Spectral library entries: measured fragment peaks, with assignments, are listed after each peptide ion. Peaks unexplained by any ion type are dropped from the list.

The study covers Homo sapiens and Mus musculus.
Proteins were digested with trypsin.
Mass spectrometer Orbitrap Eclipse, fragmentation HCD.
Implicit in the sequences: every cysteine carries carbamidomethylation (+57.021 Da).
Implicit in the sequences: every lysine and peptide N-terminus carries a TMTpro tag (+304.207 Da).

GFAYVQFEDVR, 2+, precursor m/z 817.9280
  [120.081,59] immonium F
  [136.076,66] immonium Y
  [158.092,81] y1-NH3
  [175.119,309] y1
  [228.134,38] int. VQ
  [257.161,91] y2-NH3
  [274.188,1000] y2
  [276.135,31] int. QF
  [305.215,56] cleaved tag
  [362.236,62] b1
  [372.188,27] y3-NH3
  [389.215,81] y3
  [392.145,36] int. FED
  [481.310,46] a2
  [509.305,79] b2
  [520.205,23] int. QFED
  [552.346,28] a3
  [555.272,22] y9-NH3²⁺
  [580.342,189] b3
  [665.326,31] y5
  [715.410,67] a4
  [743.405,230] b4
  [776.358,23] y6-NH3
  [793.384,28] y6
  [814.478,21] a5
  [842.473,101] b5
  [892.451,34] y7
  [970.533,51] b6
  [1055.516,39] y8
  [1126.552,37] y9
  [1273.619,25] y10
  [1361.671,23] b9
Est. probability: 99%

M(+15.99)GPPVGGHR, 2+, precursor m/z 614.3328
  [158.092,32] y1-NH3
  [175.119,310] y1
  [295.150,26] y2-NH3
  [305.214,47] cleaved tag
  [312.178,36] y2
  [409.194,37] y4-NH3
  [426.221,50] y4
  [445.272,35] b2-CH4SO
  [452.250,36] b1
  [509.270,39] b2
  [582.334,1000] prec-CH4SO²⁺
  [702.367,65] y7-NH3
  [719.395,139] y7
  [738.446,34] b5-CH4SO
  [759.390,79] y8-NH3
  [776.415,241] y8
  [795.467,27] b6-CH4SO
  [852.489,62] b7-CH4SO
Est. probability: 99%

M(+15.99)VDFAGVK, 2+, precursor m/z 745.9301
  [305.214,593] cleaved tag
  [451.320,1000] y1
  [550.388,258] y2
  [607.410,734] y3
  [678.446,503] y4
  [785.418,442] a4
  [813.413,984] b4
  [856.455,78] a5
  [884.449,582] b5
  [941.471,704] b6
  [1012.543,175] a7
  [1040.540,322] b7
Est. probability: 90%

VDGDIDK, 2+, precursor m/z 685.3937
  [305.214,631] cleaved tag
  [376.288,342] a1
  [404.283,438] b1
  [451.320,1000] y1
  [519.310,639] b2
  [566.347,329] y2
  [576.331,56] b3
  [676.388,44] prec-H2O²⁺
  [679.431,390] y3
  [691.358,985] b4
  [776.447,103] y4-H2O
  [794.457,45] y4
  [804.441,224] b5
  [851.478,508] y5
  [919.468,555] b6
  [948.497,42] y6-H2O
  [966.505,297] y6
Est. probability: 99%